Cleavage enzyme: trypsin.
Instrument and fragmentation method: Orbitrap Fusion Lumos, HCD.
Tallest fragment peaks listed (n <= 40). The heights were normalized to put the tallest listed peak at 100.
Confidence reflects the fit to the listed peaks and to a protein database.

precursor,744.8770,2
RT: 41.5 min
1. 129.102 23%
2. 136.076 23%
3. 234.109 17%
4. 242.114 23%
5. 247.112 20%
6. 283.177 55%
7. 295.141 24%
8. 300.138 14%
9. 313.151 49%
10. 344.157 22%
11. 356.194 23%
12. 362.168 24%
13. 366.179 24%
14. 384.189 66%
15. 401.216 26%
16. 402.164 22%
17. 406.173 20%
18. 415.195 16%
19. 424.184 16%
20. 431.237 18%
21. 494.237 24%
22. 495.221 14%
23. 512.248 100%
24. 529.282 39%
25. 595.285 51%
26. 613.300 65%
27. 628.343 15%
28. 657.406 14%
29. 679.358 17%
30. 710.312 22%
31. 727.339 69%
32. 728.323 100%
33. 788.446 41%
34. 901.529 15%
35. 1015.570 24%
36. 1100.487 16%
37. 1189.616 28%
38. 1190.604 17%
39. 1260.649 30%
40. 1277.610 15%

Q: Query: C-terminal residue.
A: The residue is arginine (R).

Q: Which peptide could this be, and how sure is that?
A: MPAC(pam)NIMLLGAQR
Confidence: 90%
Alternatives: none found

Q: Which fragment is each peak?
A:
431.237,y_4
657.406,y_6 +LL
788.446,y_7 +M
901.529,y_8 +I
1015.570,y_9 +N
1189.616,y_10 +C(pam)
1260.649,y_11 +A
679.358,y_12^2 +P
300.138,b_3 +MPA